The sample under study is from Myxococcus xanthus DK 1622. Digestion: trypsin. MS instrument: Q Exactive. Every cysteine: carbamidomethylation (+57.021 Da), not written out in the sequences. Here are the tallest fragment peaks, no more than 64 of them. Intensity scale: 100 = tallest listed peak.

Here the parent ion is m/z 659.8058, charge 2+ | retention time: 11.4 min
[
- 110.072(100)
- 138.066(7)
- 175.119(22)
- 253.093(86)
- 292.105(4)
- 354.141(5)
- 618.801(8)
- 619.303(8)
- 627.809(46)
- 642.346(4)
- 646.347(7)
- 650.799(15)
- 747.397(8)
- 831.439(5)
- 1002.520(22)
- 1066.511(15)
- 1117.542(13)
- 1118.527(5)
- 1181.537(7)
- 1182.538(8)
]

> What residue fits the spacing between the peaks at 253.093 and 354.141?
They sit 101.048 apart, and that matches threonine (T) (residue mass 101.048).

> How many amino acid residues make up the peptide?
Number of residues: 12.

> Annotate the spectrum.
110.072 -> immonium H; 175.119 -> y1; 253.093 -> b2; 354.141 -> b3; 627.809 -> prec-CH4SO²⁺; 646.347 -> y6; 650.799 -> prec-H2O²⁺; 747.397 -> y7; 1002.520 -> y10-CH4SO; 1066.511 -> y10; 1117.542 -> y11-CH4SO; 1181.537 -> y11; 1182.538 -> y11 isotope

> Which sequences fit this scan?
HDTAM[+15.9949]TGEATLR (high)

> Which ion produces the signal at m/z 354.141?
The peak at m/z 354.141 belongs to b3, i.e. the first 3 residues (HDT), charge 1+.